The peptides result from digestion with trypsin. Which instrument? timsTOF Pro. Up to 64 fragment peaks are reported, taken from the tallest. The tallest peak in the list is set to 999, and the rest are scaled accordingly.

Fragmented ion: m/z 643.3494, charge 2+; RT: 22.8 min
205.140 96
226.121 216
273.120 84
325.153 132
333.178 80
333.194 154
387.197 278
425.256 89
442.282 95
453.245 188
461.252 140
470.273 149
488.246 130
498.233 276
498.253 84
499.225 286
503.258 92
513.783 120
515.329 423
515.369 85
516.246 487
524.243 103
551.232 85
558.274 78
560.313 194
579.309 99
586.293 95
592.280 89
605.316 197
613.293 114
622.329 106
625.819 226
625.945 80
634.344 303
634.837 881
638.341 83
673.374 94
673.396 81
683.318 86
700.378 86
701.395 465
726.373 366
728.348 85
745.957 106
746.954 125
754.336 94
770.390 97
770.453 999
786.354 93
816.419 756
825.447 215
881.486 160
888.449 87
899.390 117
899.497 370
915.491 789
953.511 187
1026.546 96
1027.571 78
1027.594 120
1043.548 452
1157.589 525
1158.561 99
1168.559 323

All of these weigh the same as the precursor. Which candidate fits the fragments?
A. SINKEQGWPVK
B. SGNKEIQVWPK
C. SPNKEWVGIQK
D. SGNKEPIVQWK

D, SGNKEPIVQWK. Matched b and y fragment ions: 0 for A, 5 for B, 0 for C and 13 for D.

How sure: confident, 99%
Fragment annotation: 333.194 y2; 387.197 b4; 461.252 y3; 488.246 a5; 498.233 b5-H2O; 499.225 b5-NH3; 516.246 b5; 560.313 y4; 613.293 b6; 634.344 precursor-H2O^2; 634.837 precursor-NH3^2; 673.396 y5; 726.373 b7; 770.453 y6; 825.447 b8; 881.486 y7-H2O; 899.497 y7; 953.511 b9; 1027.594 y8